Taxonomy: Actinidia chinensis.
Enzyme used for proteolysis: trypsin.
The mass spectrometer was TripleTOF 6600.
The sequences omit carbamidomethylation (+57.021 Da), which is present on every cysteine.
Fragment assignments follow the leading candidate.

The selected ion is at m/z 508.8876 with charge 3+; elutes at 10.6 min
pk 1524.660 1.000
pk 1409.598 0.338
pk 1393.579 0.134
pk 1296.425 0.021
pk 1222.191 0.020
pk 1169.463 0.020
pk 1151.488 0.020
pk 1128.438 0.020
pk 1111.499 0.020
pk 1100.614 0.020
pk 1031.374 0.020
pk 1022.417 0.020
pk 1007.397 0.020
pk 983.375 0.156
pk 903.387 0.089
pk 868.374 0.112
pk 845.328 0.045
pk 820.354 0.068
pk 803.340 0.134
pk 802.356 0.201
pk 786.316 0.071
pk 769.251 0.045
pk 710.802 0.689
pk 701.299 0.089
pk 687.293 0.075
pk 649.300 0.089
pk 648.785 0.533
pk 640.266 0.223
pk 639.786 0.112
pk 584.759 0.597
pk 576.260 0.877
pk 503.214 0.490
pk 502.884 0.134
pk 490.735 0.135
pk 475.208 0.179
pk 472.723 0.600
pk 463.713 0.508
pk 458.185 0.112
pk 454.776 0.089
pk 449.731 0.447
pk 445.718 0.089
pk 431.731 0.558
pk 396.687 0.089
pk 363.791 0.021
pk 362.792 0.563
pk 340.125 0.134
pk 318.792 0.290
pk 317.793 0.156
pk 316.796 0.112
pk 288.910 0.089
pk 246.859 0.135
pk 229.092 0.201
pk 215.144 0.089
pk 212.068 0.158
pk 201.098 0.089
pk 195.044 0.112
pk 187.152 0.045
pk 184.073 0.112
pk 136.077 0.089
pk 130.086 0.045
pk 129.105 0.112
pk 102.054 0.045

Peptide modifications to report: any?
No.

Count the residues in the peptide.
Residues: 13.

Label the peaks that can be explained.
102.054 = imm. E, 130.086 = y1-NH3, 136.077 = imm. Y, 201.098 = a2, 212.068 = b2-NH3, 229.092 = b2, 340.125 = b3-NH3, 475.208 = b8 2+, 502.884 = parent-H2O 3+, 503.214 = parent-NH3 3+, 576.260 = y5, 584.759 = y10 2+, 639.786 = y11-H2O 2+, 640.266 = b6-NH3, 648.785 = y11 2+, 687.293 = y6-H2O, 802.356 = b7-H2O, 803.340 = b7-NH3, 820.354 = b7, 868.374 = y7, 1111.499 = y9, 1151.488 = y10-NH3, 1393.579 = y12-NH3, 1524.660 = parent

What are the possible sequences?
NNQGKDYEGDQEK
Certainty: 99%

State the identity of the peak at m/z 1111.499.
m/z 1111.499 = y9; the last 9 residues (KDYEGDQEK), charge 1+.

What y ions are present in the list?
y5, y7, y9, y10 and y11.

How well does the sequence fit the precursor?
Calculated m/z: 508.8902; error: -5.1 ppm.